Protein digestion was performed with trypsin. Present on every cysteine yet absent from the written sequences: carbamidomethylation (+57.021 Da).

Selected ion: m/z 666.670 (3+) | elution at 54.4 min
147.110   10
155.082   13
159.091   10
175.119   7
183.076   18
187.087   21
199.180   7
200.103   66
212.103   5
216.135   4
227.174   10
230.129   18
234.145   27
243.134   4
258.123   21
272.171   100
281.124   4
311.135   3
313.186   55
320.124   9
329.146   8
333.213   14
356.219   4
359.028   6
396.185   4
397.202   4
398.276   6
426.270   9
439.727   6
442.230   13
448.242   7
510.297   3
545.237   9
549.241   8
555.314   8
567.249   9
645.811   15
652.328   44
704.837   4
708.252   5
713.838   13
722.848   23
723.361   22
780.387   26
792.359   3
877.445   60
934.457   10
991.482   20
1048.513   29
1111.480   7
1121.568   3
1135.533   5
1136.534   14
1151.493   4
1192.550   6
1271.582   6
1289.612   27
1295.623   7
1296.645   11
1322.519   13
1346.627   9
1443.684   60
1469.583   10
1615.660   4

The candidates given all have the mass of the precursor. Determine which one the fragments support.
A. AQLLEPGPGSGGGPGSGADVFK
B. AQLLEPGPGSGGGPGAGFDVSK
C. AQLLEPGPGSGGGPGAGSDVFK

Answer: B
Totals of matched b and y ions: 16 for A, 20 for B and 17 for C.

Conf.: confident
Matched peaks: 155.082 PG internal; 183.076 b2-17; 199.180 LL-28 internal; 200.103 b2; 212.103 GPG internal; 216.135 y2-18; 227.174 LL internal; 234.145 y2; 243.134 LE internal; 313.186 b3; 320.124 GFD internal; 333.213 y3; 356.219 LLE internal; 396.185 PGPGS internal; 398.276 a4; 426.270 b4; 448.242 y4; 545.237 PGAGFD internal; 555.314 b5; 652.328 y6; 713.838 y17-17^2+; 723.361 y7; 780.387 y8; 877.445 y9; 934.457 y10; 991.482 y11; 1048.513 y12; 1121.568 b13; 1135.533 y13; 1192.550 y14; 1289.612 y15; 1346.627 y16; 1443.684 y17